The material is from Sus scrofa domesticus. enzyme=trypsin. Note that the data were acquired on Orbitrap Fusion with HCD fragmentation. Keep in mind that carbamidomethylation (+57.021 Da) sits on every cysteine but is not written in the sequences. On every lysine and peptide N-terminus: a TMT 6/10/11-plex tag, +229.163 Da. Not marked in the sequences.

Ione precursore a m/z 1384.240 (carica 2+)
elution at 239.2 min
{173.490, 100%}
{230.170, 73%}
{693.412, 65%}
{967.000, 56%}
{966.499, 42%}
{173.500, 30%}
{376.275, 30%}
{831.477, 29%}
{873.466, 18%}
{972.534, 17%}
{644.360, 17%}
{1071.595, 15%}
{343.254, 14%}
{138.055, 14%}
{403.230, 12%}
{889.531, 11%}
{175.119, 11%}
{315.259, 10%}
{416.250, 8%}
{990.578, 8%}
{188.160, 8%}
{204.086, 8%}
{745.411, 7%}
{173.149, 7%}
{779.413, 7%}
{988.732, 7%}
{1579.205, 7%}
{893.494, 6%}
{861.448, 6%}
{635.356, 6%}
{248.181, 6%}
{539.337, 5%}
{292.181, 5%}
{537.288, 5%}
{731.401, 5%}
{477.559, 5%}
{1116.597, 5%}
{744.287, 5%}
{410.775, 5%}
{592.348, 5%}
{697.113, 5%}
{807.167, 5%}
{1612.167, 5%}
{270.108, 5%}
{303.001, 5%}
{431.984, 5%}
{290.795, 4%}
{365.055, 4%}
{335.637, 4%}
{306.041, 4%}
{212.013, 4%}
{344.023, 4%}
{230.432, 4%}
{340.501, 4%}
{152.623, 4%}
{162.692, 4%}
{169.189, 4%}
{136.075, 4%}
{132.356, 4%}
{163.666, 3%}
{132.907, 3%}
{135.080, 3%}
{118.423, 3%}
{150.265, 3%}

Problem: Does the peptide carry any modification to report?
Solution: Yes (oxidation on M10).

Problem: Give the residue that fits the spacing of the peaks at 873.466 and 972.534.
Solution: The residue mass of valine (V) is 99.068, which matches the gap of 99.068.

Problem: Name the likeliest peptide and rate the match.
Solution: WLDTQVVLAM(+15.99)PYDTPVPGYK, 99%

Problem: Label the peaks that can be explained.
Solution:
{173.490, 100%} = ?
{230.170, 73%} = whole tag
{693.412, 65%} = y4
{967.000, 56%} = ?
{966.499, 42%} = ?
{173.500, 30%} = ?
{376.275, 30%} = y1
{831.477, 29%} = ?
{873.466, 18%} = b5
{972.534, 17%} = b6
{644.360, 17%} = b3
{1071.595, 15%} = b7
{343.254, 14%} = ?
{138.055, 14%} = ?
{403.230, 12%} = ?
{889.531, 11%} = y6
{175.119, 11%} = ?
{315.259, 10%} = ?
{416.250, 8%} = b1
{990.578, 8%} = y7
{188.160, 8%} = ?
{204.086, 8%} = ?
{745.411, 7%} = b4
{173.149, 7%} = ?
{779.413, 7%} = ?
{988.732, 7%} = ?
{1579.205, 7%} = ?
{893.494, 6%} = ?
{861.448, 6%} = ?
{635.356, 6%} = ?
{248.181, 6%} = ?
{539.337, 5%} = y2
{292.181, 5%} = ?
{537.288, 5%} = ?
{731.401, 5%} = ?
{477.559, 5%} = ?
{1116.597, 5%} = ?
{744.287, 5%} = ?
{410.775, 5%} = ?
{592.348, 5%} = ?
{697.113, 5%} = ?
{807.167, 5%} = ?
{1612.167, 5%} = ?
{270.108, 5%} = ?
{303.001, 5%} = ?
{431.984, 5%} = ?
{290.795, 4%} = ?
{365.055, 4%} = ?
{335.637, 4%} = ?
{306.041, 4%} = ?
{212.013, 4%} = ?
{344.023, 4%} = ?
{230.432, 4%} = ?
{340.501, 4%} = ?
{152.623, 4%} = ?
{162.692, 4%} = ?
{169.189, 4%} = ?
{136.075, 4%} = imm(Y)
{132.356, 4%} = ?
{163.666, 3%} = ?
{132.907, 3%} = ?
{135.080, 3%} = ?
{118.423, 3%} = ?
{150.265, 3%} = ?
Likely also present: IYEGSILEADCDILIPAASEK (2+, m/z 1383.24): y3 592.348, b3 635.356, b5 779.413, y6 831.477